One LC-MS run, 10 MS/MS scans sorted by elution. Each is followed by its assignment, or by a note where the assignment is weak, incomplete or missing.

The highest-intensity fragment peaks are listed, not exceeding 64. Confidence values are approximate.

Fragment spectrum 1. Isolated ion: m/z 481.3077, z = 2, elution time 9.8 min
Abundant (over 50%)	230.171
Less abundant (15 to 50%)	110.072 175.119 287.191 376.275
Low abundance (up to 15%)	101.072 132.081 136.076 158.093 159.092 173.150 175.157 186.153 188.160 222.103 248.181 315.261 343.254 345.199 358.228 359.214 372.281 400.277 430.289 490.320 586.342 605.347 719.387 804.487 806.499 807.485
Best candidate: unassigned

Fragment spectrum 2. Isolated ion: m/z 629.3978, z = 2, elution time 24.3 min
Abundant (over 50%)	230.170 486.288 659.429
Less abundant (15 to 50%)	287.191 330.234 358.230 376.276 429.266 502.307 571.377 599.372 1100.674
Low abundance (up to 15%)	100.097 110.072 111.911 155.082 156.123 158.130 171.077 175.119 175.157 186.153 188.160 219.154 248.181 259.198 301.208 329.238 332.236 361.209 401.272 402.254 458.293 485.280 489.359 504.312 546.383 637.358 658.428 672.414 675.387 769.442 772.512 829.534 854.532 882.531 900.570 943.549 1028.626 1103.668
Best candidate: none found

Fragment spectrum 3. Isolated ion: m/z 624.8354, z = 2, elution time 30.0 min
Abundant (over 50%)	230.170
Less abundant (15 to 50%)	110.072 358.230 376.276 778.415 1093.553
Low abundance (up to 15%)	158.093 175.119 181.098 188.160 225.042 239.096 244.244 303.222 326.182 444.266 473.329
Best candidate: unassigned

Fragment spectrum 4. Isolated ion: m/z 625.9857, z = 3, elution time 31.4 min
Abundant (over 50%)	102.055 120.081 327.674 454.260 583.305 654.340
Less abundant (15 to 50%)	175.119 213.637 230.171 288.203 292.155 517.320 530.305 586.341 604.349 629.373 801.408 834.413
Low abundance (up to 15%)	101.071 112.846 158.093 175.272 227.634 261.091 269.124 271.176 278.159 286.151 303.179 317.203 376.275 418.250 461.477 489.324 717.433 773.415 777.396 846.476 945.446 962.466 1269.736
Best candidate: (+229.16)-SHEAFLQGTQMELR
Conf.: 0.99
Chemical formula: C78[13C]4H131N22[15N]O25S; Backbone bonds with an ion: 10 of 13; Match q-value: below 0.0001; Protein: Synaptonemal complex protein 3 (sycp3, Q1RLP7); Protein positions: 196-209
Peaks accounted for: 327.674 (b4(2+)) | 454.260 (b2) | 583.305 (b3) | 120.081 (Imm-F) | 654.340 (b4) | 102.055 (Imm-E) | 292.155 (b3(2+)) | 175.119 (y1) | 834.413 (y7) | 230.171 (cleaved tag) | 288.203 (y2) | 801.408 (b5) | 945.446 (y8-NH3) | 317.203 (b1) | 227.634 (b2(2+)) | 962.466 (y8) | 158.093 (y1-NH3) | 773.415 (a5) | 777.396 (y6) | 271.176 (y2-NH3) | 101.071 (Imm-Q) | 261.091 (internal-ME)
Probable co-eluting peptide: (+229.16)-STVSLEGDNLVQVQR/3 at m/z 625.34, with 303.179 (y2) | 418.250 (b2) | 517.320 (b3) | 530.305 (y4) | 604.349 (b4) | 629.373 (y5) | 717.433 (b5) | 846.476 (b6)

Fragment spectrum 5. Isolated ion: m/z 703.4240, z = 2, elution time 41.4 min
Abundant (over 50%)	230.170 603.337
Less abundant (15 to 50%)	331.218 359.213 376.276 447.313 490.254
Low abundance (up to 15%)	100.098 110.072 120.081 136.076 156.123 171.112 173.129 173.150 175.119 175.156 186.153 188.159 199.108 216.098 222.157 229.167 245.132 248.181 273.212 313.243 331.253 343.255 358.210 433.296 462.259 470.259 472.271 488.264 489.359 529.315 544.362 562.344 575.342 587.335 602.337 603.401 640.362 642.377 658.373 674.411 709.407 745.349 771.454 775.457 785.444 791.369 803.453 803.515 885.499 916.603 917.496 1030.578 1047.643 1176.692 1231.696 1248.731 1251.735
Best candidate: (+229.16)-EMLVTNLK(+229.16)
Conf.: 0.99
Chemical formula: C57[13C]8H114N12[15N]2O17S; Backbone bonds with an ion: 6 of 7; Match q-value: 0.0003; Protein: Aspartate aminotransferase (got2b, Q7ZWF5); Protein positions: 354-361
Peaks accounted for: 230.170 (cleaved tag) | 603.337 (b3) | 376.276 (y1) | 490.254 (b2) | 359.213 (b1) | 331.218 (a1) | 575.342 (a3) | 603.401 (y3) | 489.359 (y2) | 803.515 (y5) | 803.453 (b5) | 462.259 (a2) | 917.496 (b6) | 1047.643 (y7) | 785.444 (b5-H2O) | 916.603 (y6) | 1030.578 (b7) | 216.098 (internal-TN) | 775.457 (a5) | 245.132 (internal-ML)

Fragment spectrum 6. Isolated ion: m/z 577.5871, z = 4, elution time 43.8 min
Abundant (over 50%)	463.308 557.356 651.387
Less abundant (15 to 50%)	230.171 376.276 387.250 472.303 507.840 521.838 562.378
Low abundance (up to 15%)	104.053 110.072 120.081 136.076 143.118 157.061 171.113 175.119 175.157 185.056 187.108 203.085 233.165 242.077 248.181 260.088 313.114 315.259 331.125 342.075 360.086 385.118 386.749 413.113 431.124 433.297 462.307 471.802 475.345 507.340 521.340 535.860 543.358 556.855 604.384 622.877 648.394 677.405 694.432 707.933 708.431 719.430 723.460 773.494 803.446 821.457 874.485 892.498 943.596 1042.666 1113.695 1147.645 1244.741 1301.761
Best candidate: unknown

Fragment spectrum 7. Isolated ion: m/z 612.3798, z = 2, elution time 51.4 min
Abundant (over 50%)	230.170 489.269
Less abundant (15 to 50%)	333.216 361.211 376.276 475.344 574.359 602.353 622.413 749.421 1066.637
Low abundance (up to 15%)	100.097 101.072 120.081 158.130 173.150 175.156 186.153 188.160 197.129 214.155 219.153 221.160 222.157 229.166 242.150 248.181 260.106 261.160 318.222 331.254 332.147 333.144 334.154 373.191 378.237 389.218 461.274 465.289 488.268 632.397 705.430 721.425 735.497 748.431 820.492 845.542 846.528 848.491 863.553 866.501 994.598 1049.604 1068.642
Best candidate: unassigned

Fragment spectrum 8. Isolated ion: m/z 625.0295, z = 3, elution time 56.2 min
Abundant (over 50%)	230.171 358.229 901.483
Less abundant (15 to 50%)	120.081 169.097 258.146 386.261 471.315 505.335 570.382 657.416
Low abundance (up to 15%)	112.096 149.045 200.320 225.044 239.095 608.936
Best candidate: (+229.16)-QIVSEDPLFK(+229.16)PAA
Conf.: 0.99
Chemical formula: C81[13C]8H143N17[15N]2O24; Backbone bonds with an ion: 6 of 12; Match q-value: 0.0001; Protein: Fetuin B (fetub, E7FE90); Protein positions: 487-499
Peaks accounted for: 230.171 (cleaved tag) | 901.483 (b6) | 358.229 (b1) | 570.382 (b3) | 471.315 (b2) | 169.097 (internal-PA) | 258.146 (y3) | 505.335 (internal-FK(+229.16)) | 657.416 (b4) | 120.081 (Imm-F)

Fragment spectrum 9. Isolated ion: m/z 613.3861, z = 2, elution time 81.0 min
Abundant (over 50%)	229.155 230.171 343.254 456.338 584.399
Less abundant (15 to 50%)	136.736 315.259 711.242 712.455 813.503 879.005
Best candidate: (+229.16)-LIAGHEK(+229.16)
Conf.: 0.55
Peaks accounted for: 456.338 (b2) | 343.254 (b1) | 584.399 (b4) | 230.171 (cleaved tag) | 315.259 (a1)

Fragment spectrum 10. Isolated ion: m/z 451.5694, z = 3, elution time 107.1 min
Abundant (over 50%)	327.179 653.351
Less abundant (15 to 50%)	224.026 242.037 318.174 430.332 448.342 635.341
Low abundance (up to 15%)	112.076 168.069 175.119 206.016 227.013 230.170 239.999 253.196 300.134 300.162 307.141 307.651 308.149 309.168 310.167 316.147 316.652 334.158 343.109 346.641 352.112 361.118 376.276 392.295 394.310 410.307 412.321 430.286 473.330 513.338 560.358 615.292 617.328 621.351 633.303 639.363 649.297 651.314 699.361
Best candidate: unknown

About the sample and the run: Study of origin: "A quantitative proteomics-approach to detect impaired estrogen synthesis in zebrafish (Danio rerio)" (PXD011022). Sample species: Danio rerio. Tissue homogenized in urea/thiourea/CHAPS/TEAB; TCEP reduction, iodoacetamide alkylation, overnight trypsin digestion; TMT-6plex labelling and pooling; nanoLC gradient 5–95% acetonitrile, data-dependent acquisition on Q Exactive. Conditions of this sample: material: testis; time: 21 days exposure. Proteins were digested with trypsin. Spectra from Q Exactive.